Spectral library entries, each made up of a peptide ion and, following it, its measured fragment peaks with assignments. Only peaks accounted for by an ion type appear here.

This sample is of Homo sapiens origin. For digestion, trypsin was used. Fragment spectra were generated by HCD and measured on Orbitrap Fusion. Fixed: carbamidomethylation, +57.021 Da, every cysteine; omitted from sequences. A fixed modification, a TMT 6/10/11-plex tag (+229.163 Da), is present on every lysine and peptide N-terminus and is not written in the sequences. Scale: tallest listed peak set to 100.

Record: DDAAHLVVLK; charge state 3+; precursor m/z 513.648
187.07  8 "internal DA" / 230.17  28 "tag ion" / 370.18  62 "b5 2+" / 376.27  40 "y1" / 426.72  16 "b6 2+" / 460.22  15 "b2" / 476.26  3 "b7 2+" / 489.36  33 "y2" /
531.26  24 "b3" / 574.30  18 "a4" / 588.43  33 "y3" / 602.30  100 "b4" / 687.49  25 "y4" / 711.36  4 "a5" / 739.36  12 "b5" / 800.58  5 "y5"
Probability: 99%

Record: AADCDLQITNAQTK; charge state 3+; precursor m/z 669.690
133.04  3 "imm C(cam)" / 186.09  2 "internal NA" / 188.10  2 "internal TN-CO" / 197.13  4 "internal IT-H2O" / 214.16  2 "internal LQ-CO" / 215.14  2 "internal IT" / 216.10  6 "internal TN" / 230.17  24 "tag ion" /
242.15  4 "internal LQ" / 273.21  2 "a1" / 276.06  2 "internal DC" / 287.13  5 "internal TNA" / 294.19  2 "y3-H2O 2+" / 301.21  7 "b1" / 372.24  6 "b2" / 376.28  28 "y1" /
477.32  31 "y2" / 487.27  20 "b3" / 587.37  3 "y3-H2O" / 588.36  8 "y3-NH3" / 605.38  21 "y3" / 647.30  6 "b4" / 658.41  2 "y4-H2O" / 676.42  15 "y4" /
762.33  100 "b5" / 773.43  4 "y5-NH3" / 790.46  13 "y5" / 873.50  2 "y6-H2O" / 874.49  6 "y6-NH3" / 875.41  27 "b6" / 891.51  14 "y6" / 975.47  7 "a7" /
1003.47  28 "b7"
Probability: 99%